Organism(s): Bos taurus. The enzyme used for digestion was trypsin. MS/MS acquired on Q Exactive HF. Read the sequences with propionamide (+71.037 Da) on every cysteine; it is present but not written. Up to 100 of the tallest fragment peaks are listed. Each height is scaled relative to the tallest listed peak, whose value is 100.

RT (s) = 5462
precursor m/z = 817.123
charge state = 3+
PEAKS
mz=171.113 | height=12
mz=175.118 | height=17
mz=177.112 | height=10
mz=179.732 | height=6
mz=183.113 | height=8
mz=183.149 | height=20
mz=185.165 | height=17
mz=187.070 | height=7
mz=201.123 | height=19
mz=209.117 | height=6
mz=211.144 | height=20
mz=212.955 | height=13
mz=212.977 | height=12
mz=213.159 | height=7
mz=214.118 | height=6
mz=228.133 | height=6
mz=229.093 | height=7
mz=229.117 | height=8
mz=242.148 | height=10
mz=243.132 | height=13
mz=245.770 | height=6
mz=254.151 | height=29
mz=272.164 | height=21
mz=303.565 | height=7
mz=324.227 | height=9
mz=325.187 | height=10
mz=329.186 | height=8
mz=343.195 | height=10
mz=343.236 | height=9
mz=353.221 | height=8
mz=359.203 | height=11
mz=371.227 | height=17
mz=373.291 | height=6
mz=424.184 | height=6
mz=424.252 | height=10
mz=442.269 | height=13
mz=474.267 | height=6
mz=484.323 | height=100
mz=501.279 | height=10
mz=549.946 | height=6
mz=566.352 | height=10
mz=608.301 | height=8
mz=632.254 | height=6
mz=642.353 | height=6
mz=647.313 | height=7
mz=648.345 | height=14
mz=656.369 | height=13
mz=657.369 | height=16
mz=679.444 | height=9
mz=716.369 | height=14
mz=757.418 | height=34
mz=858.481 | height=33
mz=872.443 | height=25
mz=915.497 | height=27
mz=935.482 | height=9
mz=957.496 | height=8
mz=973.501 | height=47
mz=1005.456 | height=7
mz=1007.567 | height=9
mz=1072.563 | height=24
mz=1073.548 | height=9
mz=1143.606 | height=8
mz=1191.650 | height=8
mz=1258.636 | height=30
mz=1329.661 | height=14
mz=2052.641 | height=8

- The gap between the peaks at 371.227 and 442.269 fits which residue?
  The gap is 71.042, which matches alanine (A), residue mass 71.037.

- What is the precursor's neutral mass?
  Subtract 1.00728 from the m/z and multiply the result by 3: 2448.347 Da.

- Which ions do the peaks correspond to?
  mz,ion
175.118,y1
484.323,y4
656.369,y6
757.418,y7
872.443,y8
973.501,y9
1072.563,y10
1258.636,y12
1329.661,y13
272.164,b3
371.227,b4
442.269,b5
254.151,b3-H2O
353.221,b4-H2O
424.252,b5-H2O
343.236,a4
171.113,int VA
183.113,int SL-H2O
183.149,int PL-CO
185.165,int LV-CO
187.070,int GE
201.123,int SL
211.144,int PL
213.159,int LV
229.117,int EV
242.148,int LAG
243.132,int LE
324.227,int PLL
566.352,int PLLLE

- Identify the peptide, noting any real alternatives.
  ASLVAPLLLELAGEVTDTGDPIVR (0.99)

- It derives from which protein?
  Myosis regulating glycosidase (MYORG, A0A3Q1LLJ8), residues 653 to 676.